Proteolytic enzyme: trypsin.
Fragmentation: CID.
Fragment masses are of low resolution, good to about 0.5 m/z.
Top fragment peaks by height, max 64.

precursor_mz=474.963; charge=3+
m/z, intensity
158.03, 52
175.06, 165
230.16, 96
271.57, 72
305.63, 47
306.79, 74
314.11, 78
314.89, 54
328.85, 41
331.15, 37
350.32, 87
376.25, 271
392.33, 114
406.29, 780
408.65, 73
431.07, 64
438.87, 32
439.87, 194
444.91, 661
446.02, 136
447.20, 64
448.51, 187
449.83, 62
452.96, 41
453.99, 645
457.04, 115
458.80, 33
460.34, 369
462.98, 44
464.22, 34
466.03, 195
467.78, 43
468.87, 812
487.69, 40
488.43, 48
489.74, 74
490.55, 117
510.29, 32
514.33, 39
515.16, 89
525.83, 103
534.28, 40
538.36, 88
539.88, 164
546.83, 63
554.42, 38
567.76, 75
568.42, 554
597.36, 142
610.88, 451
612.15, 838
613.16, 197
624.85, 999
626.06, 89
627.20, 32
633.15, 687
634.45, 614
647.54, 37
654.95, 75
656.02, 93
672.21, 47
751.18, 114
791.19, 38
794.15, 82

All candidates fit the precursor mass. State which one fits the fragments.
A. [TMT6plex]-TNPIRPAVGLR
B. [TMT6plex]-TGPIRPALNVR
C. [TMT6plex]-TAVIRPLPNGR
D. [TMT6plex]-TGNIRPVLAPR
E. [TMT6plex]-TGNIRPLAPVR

Select A ([TMT6plex]-TNPIRPAVGLR).

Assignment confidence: 99%
Matched peaks: b10 2+ (624.85); y6 (612.15); prec-H2O 3+ (468.87); b5 2+ (406.29); b2 (444.91); b9 2+ (568.42); y6 M+1 (613.16); y1 (175.06); b8 2+ (539.88); b2 M+1 (446.02); b7 2+ (490.55); y5 (515.16); y9 2+ (489.74); y10 2+ (546.83); b1 (331.15)